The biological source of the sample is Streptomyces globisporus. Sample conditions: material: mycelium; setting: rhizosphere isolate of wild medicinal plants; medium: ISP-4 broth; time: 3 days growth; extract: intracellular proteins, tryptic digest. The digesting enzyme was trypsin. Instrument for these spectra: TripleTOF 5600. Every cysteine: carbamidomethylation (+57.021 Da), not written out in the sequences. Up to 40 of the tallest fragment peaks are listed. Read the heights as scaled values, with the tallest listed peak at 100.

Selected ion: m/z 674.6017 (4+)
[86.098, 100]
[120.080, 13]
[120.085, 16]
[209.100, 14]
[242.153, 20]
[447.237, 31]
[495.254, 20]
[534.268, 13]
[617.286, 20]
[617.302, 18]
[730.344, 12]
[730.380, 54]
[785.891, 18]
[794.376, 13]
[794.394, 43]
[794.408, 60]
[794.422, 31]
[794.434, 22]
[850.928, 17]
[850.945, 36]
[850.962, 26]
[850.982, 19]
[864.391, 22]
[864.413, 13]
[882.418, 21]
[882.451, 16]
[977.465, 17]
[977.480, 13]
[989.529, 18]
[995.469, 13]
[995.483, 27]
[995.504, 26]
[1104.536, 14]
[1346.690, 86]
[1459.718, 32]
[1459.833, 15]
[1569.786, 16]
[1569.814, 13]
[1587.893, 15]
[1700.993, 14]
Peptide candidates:
1. AHPDIFNSLLQILEDGRLTDSQGR - 0.99
PTMs: none | Chemical formula: C116H187N35O39 | Theoretical neutral mass: 2694.3725 Da | Bond coverage: 12 of 23 | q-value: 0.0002 | Observed mass: 2694.378 Da
Peak labels: 86.098 imm L/I, 120.080 imm F, 209.100 b2, 447.237 y4, 495.254 y9^2, 534.268 b5, 617.302 y11^2, 730.380 y13^2, 785.891 y14-NH3^2, 794.408 y14^2, 850.945 y15^2, 864.391 b8-H2O, 882.418 b8, 882.451 b16^2, 977.480 b9-H2O, 989.529 y9, 995.504 b9, 1104.536 y10, 1346.690 y12, 1569.786 y14-H2O